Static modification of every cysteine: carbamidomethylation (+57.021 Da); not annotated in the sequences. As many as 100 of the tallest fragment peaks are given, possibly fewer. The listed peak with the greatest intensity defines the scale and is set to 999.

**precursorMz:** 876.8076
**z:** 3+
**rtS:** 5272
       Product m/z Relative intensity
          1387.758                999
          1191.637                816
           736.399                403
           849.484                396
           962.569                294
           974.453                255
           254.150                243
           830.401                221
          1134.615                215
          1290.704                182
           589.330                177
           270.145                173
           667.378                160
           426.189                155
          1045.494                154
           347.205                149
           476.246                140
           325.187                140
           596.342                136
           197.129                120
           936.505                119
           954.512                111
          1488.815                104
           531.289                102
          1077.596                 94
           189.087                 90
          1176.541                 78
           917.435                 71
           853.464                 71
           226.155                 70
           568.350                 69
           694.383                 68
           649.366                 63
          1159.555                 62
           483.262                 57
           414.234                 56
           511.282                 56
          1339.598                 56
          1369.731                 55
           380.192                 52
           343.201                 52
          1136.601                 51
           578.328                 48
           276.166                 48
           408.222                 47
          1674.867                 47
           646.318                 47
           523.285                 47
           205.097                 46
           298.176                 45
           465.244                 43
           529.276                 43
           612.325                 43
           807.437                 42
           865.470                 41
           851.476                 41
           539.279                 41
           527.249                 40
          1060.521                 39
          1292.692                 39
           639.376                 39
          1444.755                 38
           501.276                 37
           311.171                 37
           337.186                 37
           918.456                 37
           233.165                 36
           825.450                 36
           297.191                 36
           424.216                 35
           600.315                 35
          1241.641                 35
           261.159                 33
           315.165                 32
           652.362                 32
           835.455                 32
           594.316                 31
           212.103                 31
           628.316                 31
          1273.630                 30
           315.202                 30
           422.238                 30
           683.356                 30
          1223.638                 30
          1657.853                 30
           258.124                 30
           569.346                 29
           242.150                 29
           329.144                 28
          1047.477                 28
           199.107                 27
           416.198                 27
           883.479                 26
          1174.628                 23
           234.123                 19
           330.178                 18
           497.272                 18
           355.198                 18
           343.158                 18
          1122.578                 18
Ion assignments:
m/z 276.166: y2
m/z 347.205: y3
m/z 476.246: y4
m/z 589.330: y5
m/z 736.399: y6
m/z 849.484: y7
m/z 962.569: y8
m/z 1077.596: y9
m/z 1134.615: y10
m/z 1191.637: y11
m/z 1290.704: y12
m/z 1387.758: y13
m/z 694.383: y13^2+
m/z 1488.815: y14
m/z 189.087: b2
m/z 883.479: b10
m/z 1241.641: b13
m/z 330.178: y3-NH3
m/z 1657.853: y15-NH3
m/z 270.145: b3-H2O
m/z 424.216: b5-H2O
m/z 523.285: b6-H2O
m/z 865.470: b10-H2O
m/z 936.505: b11-H2O
m/z 1223.638: b13-H2O
m/z 197.129: internal VP
m/z 199.107: internal TP
m/z 233.165: internal LF-CO
m/z 242.150: internal GLA
m/z 254.150: internal VPG
m/z 258.124: internal AW
m/z 261.159: internal LF
m/z 298.176: internal TPV
m/z 311.171: internal PVGG
m/z 325.187: internal PGVA
m/z 329.144: internal VGGD
m/z 355.198: internal TPVG
m/z 539.279: internal PVGGDI
Suggested sequence: TSVPGVATGLAWTPVGGDILFIEATR, probability 0.99
Molecular formula: C120H190N30O36
Calculated monoisotopic mass: 2627.3959 Da
Precursor mass error: +1.9 ppm
Share of listed intensity explained: 61%
Bonds covered: 15 of 25
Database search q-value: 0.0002
Protein match: Lon protease (lon, N0B9R5)
Measured neutral mass: 2627.401 Da
Order not fixed by the main ion series: T1-S2, V3-L10, A11-W12, T25-R26

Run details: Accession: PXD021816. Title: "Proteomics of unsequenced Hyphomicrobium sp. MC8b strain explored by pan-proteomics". Source organism: Hyphomicrobium sp. MC8b. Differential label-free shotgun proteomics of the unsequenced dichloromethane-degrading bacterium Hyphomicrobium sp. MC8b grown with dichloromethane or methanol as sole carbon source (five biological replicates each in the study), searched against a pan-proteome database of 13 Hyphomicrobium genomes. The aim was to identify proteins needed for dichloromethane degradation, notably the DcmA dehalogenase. Experimental condition: strain: MC8b; material: cells; medium: mineral minimal medium; time: exponential phase; genome: PRJEB40967. Peptides were produced with trypsin as the protease. The peptides were measured on Q Exactive HF.